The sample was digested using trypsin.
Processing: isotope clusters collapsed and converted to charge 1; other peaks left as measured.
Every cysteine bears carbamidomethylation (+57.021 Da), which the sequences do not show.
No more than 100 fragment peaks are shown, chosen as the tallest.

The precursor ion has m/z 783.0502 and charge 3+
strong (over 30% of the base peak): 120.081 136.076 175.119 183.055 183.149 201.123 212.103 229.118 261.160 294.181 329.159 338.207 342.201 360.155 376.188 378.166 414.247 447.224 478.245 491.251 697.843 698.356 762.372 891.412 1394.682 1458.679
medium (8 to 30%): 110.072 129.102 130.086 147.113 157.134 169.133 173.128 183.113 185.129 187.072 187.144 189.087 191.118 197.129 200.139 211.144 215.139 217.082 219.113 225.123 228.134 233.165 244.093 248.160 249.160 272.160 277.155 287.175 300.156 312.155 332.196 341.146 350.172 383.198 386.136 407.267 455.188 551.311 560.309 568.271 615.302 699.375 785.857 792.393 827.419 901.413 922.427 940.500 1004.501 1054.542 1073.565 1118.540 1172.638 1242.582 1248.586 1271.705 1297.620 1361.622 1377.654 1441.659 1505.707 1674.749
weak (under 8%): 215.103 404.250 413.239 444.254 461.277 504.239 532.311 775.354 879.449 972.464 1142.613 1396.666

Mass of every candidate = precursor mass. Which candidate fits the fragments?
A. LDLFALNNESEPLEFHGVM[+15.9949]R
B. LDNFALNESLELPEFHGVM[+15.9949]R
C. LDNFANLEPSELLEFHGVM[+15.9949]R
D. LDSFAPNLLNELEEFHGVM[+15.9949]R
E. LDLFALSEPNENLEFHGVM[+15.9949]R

(E)

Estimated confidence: 99%
Labelled peaks:
mz,ion
175.119,y1
478.245,y4
615.302,y5
762.372,y6
891.412,y7
1004.501,y8
1118.540,y9
1361.622,y11
1458.679,y12
1674.749,y14
229.118,b2
342.201,b3
560.309,b5
414.247,y4-64
827.419,y7-64
940.500,y8-64
1054.542,y9-64
1297.620,y11-64
1394.682,y12-64
1441.659,y12-17
785.857,y13-17^2
201.123,a2
532.311,a5
272.160,internal ALS
332.196,internal LFA
341.146,internal EPN
376.188,internal DLF
447.224,internal DLFA
455.188,internal PNEN
568.271,internal PNENL
110.072,imm H
120.081,imm F